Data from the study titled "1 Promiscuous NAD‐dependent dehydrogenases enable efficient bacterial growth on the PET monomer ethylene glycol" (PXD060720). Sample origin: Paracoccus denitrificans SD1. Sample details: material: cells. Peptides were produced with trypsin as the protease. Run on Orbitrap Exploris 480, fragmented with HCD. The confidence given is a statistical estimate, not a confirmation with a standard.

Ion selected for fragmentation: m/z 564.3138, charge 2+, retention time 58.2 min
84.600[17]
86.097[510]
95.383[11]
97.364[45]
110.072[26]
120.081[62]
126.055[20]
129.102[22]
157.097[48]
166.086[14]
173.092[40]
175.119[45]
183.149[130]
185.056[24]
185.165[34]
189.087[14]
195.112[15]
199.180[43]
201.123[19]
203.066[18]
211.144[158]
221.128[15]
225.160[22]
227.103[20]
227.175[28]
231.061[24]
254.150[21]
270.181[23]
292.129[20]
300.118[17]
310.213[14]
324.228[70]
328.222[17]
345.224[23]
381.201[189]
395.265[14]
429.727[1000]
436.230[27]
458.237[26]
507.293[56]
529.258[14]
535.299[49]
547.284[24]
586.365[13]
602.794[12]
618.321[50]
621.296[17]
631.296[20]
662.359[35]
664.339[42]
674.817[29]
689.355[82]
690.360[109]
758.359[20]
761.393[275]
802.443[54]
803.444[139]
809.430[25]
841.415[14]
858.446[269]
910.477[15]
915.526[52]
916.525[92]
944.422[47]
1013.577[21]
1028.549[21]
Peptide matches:
1. VGLPPEVFNR (confident, 99%)
PTMs: none
Theoretical neutral mass: 1126.6135 Da
Mass error: -0.4 ppm
Cleavages seen: 8 of 9
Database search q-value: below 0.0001
Protein match: ABC transporter related protein (Pden_1667, A1B2M0)
Taxon: Paracoccus denitrificans
Stretches of unproven order: F8-N9
Fragment matches:
429.727	y7++
86.097	immonium L/I
761.393	y6
858.446	y7
381.201	y6++
120.081	immonium F
535.299	y4
157.097	b2
175.119	y1
664.339	y5
436.230	y3
270.181	b3
129.102	a2
1028.549	y9
227.103	int(PE)
195.112	int(PP)
841.415	y7-NH3
Likely interfering peptide: LPLLAASDVAR/2 at m/z 563.33, with b2 211.144, b3 324.228, y3 345.224, y5 547.284, y6 618.321, y7 689.355, y8 802.443, y9 915.526